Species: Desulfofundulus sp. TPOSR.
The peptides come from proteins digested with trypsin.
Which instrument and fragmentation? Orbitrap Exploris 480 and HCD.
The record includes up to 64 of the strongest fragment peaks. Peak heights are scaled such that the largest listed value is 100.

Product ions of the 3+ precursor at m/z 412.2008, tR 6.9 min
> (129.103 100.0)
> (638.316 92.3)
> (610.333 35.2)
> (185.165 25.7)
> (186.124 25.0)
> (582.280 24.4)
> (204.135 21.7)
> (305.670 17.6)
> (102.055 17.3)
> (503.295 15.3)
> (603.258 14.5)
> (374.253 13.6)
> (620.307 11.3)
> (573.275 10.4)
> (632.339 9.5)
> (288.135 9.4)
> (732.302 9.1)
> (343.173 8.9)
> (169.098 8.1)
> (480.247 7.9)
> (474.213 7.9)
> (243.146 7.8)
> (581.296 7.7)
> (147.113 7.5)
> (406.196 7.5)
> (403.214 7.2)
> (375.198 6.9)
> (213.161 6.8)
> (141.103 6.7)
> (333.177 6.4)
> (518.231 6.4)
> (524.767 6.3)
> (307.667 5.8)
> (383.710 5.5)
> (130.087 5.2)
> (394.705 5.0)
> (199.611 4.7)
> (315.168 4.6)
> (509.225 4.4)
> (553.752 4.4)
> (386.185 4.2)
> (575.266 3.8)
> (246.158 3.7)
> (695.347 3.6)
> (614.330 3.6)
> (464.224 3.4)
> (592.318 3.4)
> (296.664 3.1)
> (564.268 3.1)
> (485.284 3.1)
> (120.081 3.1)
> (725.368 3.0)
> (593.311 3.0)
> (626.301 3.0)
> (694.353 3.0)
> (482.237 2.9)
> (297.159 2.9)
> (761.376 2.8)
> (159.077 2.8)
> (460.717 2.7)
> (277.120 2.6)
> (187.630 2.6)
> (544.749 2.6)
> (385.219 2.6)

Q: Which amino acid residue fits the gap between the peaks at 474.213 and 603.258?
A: Observed difference: 129.045. Matching residue: glutamate (E). Residue mass: 129.043.

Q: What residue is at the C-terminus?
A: Lysine [K].

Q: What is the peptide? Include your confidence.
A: ADRMEEEARK, confident

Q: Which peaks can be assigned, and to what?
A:
- 102.055: Imm-E
- 129.103: y1-H2O
- 130.087: y1-NH3
- 147.113: y1
- 159.077: a2
- 187.630: y3²⁺
- 243.146: y4-H2O²⁺
- 307.667: y5-H2O²⁺
- 343.173: b3
- 374.253: y3
- 406.196: p-H2O³⁺
- 474.213: b4
- 485.284: y4-H2O
- 503.295: y4
- 524.767: y8²⁺
- 544.749: b9²⁺
- 573.275: y9-H2O²⁺
- 575.266: a5
- 582.280: y9²⁺
- 603.258: b5
- 614.330: y5-H2O
- 632.339: y5
- 732.302: b6
- 761.376: y6

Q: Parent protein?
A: Global transcriptional regulator CodY (codY, A0A1M6EYE4, Desulfofundulus thermosubterraneus), residues 161 to 170.

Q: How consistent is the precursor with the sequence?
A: m/z (calc) = 412.1997; error = +2.7 ppm.

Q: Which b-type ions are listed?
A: b3, b4, b5, b6 and b9.

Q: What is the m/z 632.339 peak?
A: Ion y5 is the peak at m/z 632.339: the last 5 residues (EEARK), charge 1+.